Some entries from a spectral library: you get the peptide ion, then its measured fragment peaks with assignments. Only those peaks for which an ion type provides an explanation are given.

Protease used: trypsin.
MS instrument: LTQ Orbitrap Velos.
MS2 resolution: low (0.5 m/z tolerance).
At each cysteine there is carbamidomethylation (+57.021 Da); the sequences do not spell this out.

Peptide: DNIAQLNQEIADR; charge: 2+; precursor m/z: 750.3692
627.05 29 y11-H2O 2+
636.05 100 y11 2+
731.64 80 y6
845.51 45 y7
940.55 40 y8-H2O
958.58 40 y8
1086.60 36 y9
1157.64 29 y10
1270.61 31 y11
1271.61 31 y11 iso1
Estimated confidence: 99%

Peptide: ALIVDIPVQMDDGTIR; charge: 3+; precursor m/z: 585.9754
468.27 20 y8 2+
475.31 16 b9 2+
512.29 18 b5
566.32 100 y10 2+
622.98 16 y11 2+
625.38 62 b6
676.32 25 y6
680.39 14 y12 2+
786.46 19 y14 2+
807.32 18 y7
Estimated confidence: 99%